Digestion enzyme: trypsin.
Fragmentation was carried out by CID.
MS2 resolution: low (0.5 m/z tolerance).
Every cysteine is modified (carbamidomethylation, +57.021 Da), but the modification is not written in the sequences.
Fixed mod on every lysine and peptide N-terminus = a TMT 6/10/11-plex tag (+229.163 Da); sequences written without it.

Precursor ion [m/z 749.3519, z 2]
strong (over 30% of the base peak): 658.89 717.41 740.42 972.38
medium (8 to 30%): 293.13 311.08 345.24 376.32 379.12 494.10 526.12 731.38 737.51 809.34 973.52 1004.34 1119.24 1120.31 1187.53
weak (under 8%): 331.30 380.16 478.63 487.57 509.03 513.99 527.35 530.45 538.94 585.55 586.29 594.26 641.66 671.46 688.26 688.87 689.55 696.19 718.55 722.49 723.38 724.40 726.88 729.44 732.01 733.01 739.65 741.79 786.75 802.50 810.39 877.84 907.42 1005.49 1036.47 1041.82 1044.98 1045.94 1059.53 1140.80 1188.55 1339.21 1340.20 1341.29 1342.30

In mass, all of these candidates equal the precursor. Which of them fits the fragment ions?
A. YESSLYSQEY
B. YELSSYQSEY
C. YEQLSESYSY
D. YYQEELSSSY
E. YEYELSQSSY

(A)

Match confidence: 0.99
Fragment matches: 311.08 -> y2 +EY; 526.12 -> y4 +SQ; 696.19 -> b4; 809.34 -> b5 +L; 972.38 -> b6 +Y; 1059.53 -> b7 +S; 1187.53 -> b8 +Q; 293.13 -> y2-H2O; 509.03 -> y4-NH3; 494.10 -> a2; 740.42 -> precursor-H2O(2+); 810.39 -> b5 isotope; 973.52 -> b6 isotope; 1188.55 -> b8 isotope